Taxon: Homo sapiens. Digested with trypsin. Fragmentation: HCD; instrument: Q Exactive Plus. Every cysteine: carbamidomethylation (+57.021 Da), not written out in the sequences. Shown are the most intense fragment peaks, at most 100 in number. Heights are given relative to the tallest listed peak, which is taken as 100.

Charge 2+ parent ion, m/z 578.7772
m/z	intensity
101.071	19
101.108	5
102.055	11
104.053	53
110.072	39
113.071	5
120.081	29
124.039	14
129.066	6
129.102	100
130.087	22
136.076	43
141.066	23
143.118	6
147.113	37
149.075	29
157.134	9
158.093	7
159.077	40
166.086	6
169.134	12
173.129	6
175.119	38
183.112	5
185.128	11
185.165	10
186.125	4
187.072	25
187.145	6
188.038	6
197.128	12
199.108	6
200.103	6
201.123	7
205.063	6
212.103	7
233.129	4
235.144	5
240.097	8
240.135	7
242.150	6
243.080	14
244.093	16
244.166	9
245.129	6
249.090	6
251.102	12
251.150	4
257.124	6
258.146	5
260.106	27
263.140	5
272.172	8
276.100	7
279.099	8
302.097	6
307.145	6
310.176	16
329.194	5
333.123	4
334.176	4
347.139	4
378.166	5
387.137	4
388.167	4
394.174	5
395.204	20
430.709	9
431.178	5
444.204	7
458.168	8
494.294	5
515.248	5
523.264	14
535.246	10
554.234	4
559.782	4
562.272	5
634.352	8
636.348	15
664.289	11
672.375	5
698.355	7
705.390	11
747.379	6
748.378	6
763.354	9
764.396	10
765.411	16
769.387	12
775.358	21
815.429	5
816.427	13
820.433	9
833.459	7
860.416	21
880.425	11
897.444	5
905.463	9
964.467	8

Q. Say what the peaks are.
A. 147.113 [y1+ +K]; 310.176 [y2+ +Y]; 494.294 [y4+ +AL]; 698.355 [y6+ +GM(+15.99)]; 769.387 [y7+ +A]; 897.444 [y8+ +Q]; 260.106 [b2+ +MQ]; 388.167 [b3+ +Q]; 129.102 [y1-H2O+]; 130.087 [y1-NH3+]; 634.352 [y6-CH4SO+]; 705.390 [y7-CH4SO+]; 880.425 [y8-NH3+]; 243.080 [b2-NH3+]; 257.124 [int QAG]; 276.100 [int AGM(+15.99)]; 347.139 [int AGM(+15.99)A]; 101.071 [Q immonium]; 101.108 [K immonium]; 104.053 [M immonium]; 136.076 [Y immonium]

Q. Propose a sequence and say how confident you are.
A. MQQAGM(+15.99)ALYK
Confidence: 99%

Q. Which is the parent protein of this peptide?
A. N-alpha-acetyltransferase 25, NatB auxiliary subunit (NAA25, Q14CX7), residues 132 to 141.

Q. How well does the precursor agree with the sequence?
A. The calculated m/z equals 578.7781; accordingly, the error equals -1.6 ppm.